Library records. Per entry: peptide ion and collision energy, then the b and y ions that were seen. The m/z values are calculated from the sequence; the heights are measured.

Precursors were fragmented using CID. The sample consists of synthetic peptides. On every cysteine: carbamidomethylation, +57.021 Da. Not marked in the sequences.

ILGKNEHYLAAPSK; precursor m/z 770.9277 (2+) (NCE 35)
227.175 1 b2
234.145 3 y2
284.197 1 b3
331.198 47 y3
375.213 1 y7^2
402.235 19 y4
412.292 4 b4
473.272 15 y5
478.253 1 b8^2
508.264 5 y9^2
526.335 6 b5
565.285 5 y10^2
570.314 3 b10^2
586.356 16 y6
605.833 9 b11^2
629.333 11 y11^2
654.359 4 b12^2
655.377 8 b6
657.844 90 y12^2
697.875 9 b13^2
714.386 20 y13^2
749.419 22 y7
792.436 11 b7
886.478 24 y8
955.500 13 b8
1015.521 19 y9
1068.584 20 b9
1129.564 44 y10
1139.621 35 b10
1210.658 100 b11
1257.659 1 y11
1307.711 1 b12
1314.680 15 y12
1394.743 2 b13
1427.764 1 y13

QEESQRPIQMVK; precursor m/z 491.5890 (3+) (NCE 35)
147.113 2 y1
189.114 1 y3^2
246.181 2 y2
253.144 1 y4^2
258.108 3 b2
358.212 13 y6^2
377.222 5 y3
387.151 2 b3
428.201 1 b7^2
436.263 45 y7^2
474.183 31 b4
500.292 20 y8^2
505.280 5 y4
543.808 100 y9^2
548.773 1 b9^2
602.242 1 b5
608.329 56 y10^2
614.293 7 b10^2
618.364 2 y5
663.827 5 b11^2
672.851 7 y11^2
715.417 20 y6
758.343 1 b6
855.396 1 b7
871.518 1 y7
968.480 1 b8
999.577 1 y8

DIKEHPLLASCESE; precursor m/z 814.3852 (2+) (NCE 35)
229.118 1 b2
235.092 1 y2
357.213 3 b3
364.135 4 y3
417.229 1 b7^2
473.771 1 b8^2
486.256 7 b4
509.290 2 b9^2
524.166 12 y4
552.806 1 b10^2
611.198 22 y5
623.315 63 b5
632.821 3 b11^2
636.282 1 y11^2
682.235 25 y6
697.343 33 b12^2
700.330 30 y12^2
720.367 3 b6
740.859 38 b13^2
756.872 83 y13^2
795.319 29 y7
833.452 32 b7
908.403 6 y8
946.536 68 b8
1005.456 100 y9
1017.573 71 b9
1104.605 21 b10
1142.515 11 y10
1264.635 8 b11
1271.557 8 y11
1393.678 6 b12
1399.652 3 y12
1480.710 1 b13

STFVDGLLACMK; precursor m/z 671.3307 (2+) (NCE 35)
189.087 1 b2
278.153 6 y2
336.155 14 b3
368.198 1 y6^2
435.224 19 b4
438.184 72 y3
454.222 1 y8^2
503.757 1 y9^2
509.221 100 y4
550.251 22 b5
577.291 61 y10^2
607.272 4 b6
622.305 61 y5
720.356 22 b7
735.389 10 y6
792.411 57 y7
833.440 45 b8
904.477 38 b9
907.438 96 y8
1006.506 38 y9
1064.508 10 b10
1153.574 21 y10
1195.549 13 b11
1254.622 1 y11

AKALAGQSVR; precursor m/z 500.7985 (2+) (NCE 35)
175.119 8 y1
200.139 24 b2
228.152 5 b5^2
271.176 8 b3
274.187 3 y2
309.172 1 y6^2
361.219 7 y3
364.208 1 b8^2
384.261 22 b4
401.233 2 y8^2
455.298 33 b5
465.280 18 y9^2
489.278 13 y4
512.319 5 b6
546.299 64 y5
617.337 65 y6
640.378 5 b7
727.410 3 b8
730.421 44 y7
801.458 100 y8
826.478 7 b9
929.553 1 y9

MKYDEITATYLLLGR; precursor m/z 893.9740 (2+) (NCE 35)
260.143 1 b2
345.224 8 y3
418.255 2 y7^2
423.206 10 b3
441.207 1 b7^2
458.309 14 y4
476.726 2 b8^2
504.298 7 y9^2
527.250 1 b9^2
538.233 15 b4
571.393 18 y5
625.361 1 y11^2
665.323 4 b11^2
667.276 19 b5
721.865 1 b12^2
734.456 25 y6
764.406 10 y13^2
778.407 3 b13^2
780.360 55 b6
828.454 25 y14^2
835.504 41 y7
881.407 25 b7
906.541 53 y8
952.444 24 b8
1007.588 100 y9
1053.492 14 b9
1120.672 59 y10
1216.555 17 b10
1249.715 24 y11
1329.640 10 b11
1364.742 26 y12
1442.724 10 b12
1527.805 56 y13
1555.808 11 b13
1612.829 10 b14

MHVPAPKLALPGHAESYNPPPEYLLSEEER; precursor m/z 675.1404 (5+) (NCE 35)
217.106 1 y3^2
233.118 1 b4^2
254.476 1 b7^3
269.107 2 b2
292.170 1 b8^3
304.162 3 y2
315.849 1 b9^3
325.143 1 y5^2
368.175 3 b3
381.685 2 y6^2
433.204 6 y3
437.752 2 b8^2
438.227 2 y7^2
450.589 1 b13^3
465.228 1 b4
473.271 1 b9^2
474.268 1 b14^3
517.282 1 b15^3
519.759 3 y8^2
529.813 2 b10^2
536.265 1 b5
546.292 3 b16^3
562.247 15 y4
578.339 1 b11^2
584.280 15 y9^2
600.647 3 b17^3
632.806 4 y10^2
633.318 3 b6
638.661 100 b18^3
649.279 50 y5
710.898 1 b14^2
720.668 3 y18^3
729.859 16 y12^2
735.714 2 b21^3
761.413 1 b7
762.363 26 y6
772.026 2 y20^3
775.419 1 b15^2
778.728 21 b22^3
786.881 1 y13^2
818.935 2 b16^2
833.399 76 y22^3
868.412 1 y14^2
870.777 37 b24^3
871.094 37 y23^3
874.497 1 b8
875.447 4 y7
900.467 3 b17^2
913.792 1 y24^3
937.483 1 b26^3
945.534 1 b9
946.143 1 y25^3
957.488 15 b18^2
969.822 1 y26^3
976.450 1 y16^2
980.497 1 b27^3
1006.015 2 b19^2
1038.510 2 y8
1058.618 1 b10
1066.525 1 b29^3
1080.498 1 y18^2
1080.882 1 y29^3
1155.671 1 b11
1157.535 1 y20^2
1167.553 2 y9
1167.589 2 b22^2
1212.692 1 b12
1214.077 1 y21^2
1249.120 1 b23^2
1249.595 1 y22^2
1264.606 4 y10
1306.137 1 y23^2
1361.658 1 y11

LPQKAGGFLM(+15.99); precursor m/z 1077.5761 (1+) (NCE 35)
339.203 1 b3
426.206 1 y3
467.298 10 b4
538.335 13 b5
540.249 1 y5
595.356 6 b6
611.286 3 y6
652.378 8 b7
739.381 19 y7
799.446 51 b8
867.439 8 y8
912.530 100 b9
964.492 8 y9

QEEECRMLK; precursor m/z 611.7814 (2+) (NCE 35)
258.108 20 b2
260.197 28 y2
274.173 8 y4^2
354.188 8 y5^2
387.151 45 b3
391.237 16 y3
416.666 6 b6^2
482.187 36 b7^2
483.231 74 y7^2
516.194 32 b4
538.729 95 b8^2
547.338 100 y4
676.224 8 b5
707.369 51 y5
832.325 10 b6
836.412 23 y6
963.366 25 b7
965.454 49 y7
1076.450 92 b8
1094.497 31 y8

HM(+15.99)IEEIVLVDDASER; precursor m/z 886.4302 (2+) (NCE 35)
285.102 8 b2
304.162 1 y2
391.194 3 y3
396.180 1 y7^2
398.186 6 b3
434.715 1 b7^2
462.231 20 y4
491.257 1 b8^2
502.256 1 y9^2
527.228 6 b4
558.798 1 y10^2
577.258 22 y5
598.305 1 b10^2
623.320 1 y11^2
655.818 1 b11^2
656.271 20 b5
691.337 3 b12^2
692.285 44 y6
744.383 1 y13^2
769.355 20 b6
791.353 33 y7
799.374 4 b14^2
817.901 3 y14^2
868.423 100 b7
904.437 45 y8
981.507 21 b8
1003.505 48 y9
1080.576 27 b9
1116.589 22 y10
1195.603 12 b10
1245.632 18 y11
1310.630 12 b11
1374.675 26 y12
1381.667 2 b12
1468.699 1 b13
1487.759 46 y13
1597.741 4 b14
1634.794 6 y14

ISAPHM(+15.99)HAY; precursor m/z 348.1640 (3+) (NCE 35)
182.081 2 y1
201.123 3 b2
253.118 2 y2
269.110 1 y4^2
272.160 1 b3
327.157 12 b6^2
337.639 4 y5^2
369.213 1 b4
386.166 11 y6^2
390.177 1 y3
395.687 3 b7^2
421.684 18 y7^2
431.205 3 b8^2
465.200 100 y8^2
506.272 1 b5
537.213 1 y4
653.308 1 b6
674.271 1 y5
771.324 1 y6
790.366 1 b7